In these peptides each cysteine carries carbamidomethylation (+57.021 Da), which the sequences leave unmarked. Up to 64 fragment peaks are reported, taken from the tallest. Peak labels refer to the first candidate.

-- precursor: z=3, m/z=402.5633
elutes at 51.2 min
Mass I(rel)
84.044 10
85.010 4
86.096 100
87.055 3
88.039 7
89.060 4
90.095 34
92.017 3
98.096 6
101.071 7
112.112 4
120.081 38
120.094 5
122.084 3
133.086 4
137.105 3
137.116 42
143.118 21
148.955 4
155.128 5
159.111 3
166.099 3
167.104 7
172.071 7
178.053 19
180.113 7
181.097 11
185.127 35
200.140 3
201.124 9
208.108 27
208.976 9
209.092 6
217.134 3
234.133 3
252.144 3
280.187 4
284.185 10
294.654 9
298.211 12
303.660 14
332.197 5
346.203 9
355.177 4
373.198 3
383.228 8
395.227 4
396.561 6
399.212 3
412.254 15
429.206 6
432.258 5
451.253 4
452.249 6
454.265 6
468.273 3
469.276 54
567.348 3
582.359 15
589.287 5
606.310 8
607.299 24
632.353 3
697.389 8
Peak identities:
mz,ion
86.10,imm L/I
469.28,y4
120.08,imm F
185.13,y1
208.11,b2-H2O
607.30,b5-NH3
412.25,y3
582.36,y5
303.66,b5-H2O^2
298.21,y2
284.19,FK[Label:13C(6)15N(2)] internal
84.04,imm Q-NH3
697.39,y6
606.31,b5-H2O
101.07,a1
88.04,imm D
172.07,GN internal
396.56,prec-H2O^3
452.25,y4-NH3
209.09,b2-NH3
395.23,y3-NH3
355.18,b3-H2O
399.21,FK[Label:13C(6)15N(2)]D internal
87.06,imm N
252.14,K[Label:13C(6)15N(2)]D internal
Best candidate: QPFK[Label:13C(6)15N(2)]DLGNLR[Label:13C(6)15N(4)]
Chance of being right: 99%
Next best: nothing close
Modified residues: a heavy SILAC label on K4 and a heavy SILAC label on R10
Formula: C41[13C]12H86N10[15N]6O15
Theoretical neutral mass: 1204.6683 Da
Precursor mass error: -0.2 ppm
Matched intensity: 59%
Bonds covered: 6 of 9
Source protein: Eukaryotic translation initiation factor 3 subunit B (EIF3B, P55884)
Stretches of unproven order: Q1-K4

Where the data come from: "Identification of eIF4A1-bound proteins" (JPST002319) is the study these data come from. The sample derives from Homo sapiens. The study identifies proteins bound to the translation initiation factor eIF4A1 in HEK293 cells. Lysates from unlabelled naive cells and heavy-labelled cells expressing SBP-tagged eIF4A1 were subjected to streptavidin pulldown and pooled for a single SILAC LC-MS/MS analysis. Proteins were cut into peptides with trypsin. Mass spectrometer: Q Exactive.